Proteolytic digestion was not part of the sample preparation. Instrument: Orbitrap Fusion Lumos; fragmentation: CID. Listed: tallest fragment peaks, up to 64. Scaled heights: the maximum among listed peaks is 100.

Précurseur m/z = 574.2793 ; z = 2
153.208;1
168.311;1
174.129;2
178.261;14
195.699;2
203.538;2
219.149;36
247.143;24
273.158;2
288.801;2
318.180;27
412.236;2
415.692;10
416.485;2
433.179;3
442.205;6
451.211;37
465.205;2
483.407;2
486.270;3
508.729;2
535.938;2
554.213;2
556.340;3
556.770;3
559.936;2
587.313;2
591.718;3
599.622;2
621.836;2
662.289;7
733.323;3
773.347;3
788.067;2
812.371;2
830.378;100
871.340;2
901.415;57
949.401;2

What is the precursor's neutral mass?
A neutral mass of 1146.544 Da follows from (m/z − 1.00728) × 2.

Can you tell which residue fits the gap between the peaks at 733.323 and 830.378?
For a gap of 97.055, the match is proline (P), with residue mass 97.053.

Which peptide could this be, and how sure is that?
{"FVAPATGAHNY": 0.99}

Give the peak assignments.
219.15 is a2; 247.14 is b2; 318.18 is b3; 415.69 is y8²⁺; 433.18 is y3; 442.21 is y9-H2O²⁺; 451.21 is y9²⁺; 486.27 is b5; 587.31 is b6; 662.29 is y6; 733.32 is y7; 812.37 is y8-H2O; 830.38 is y8; 901.42 is y9

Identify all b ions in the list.
b2, b3, b5 and b6.

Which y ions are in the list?
y3, y6, y7, y8 and y9.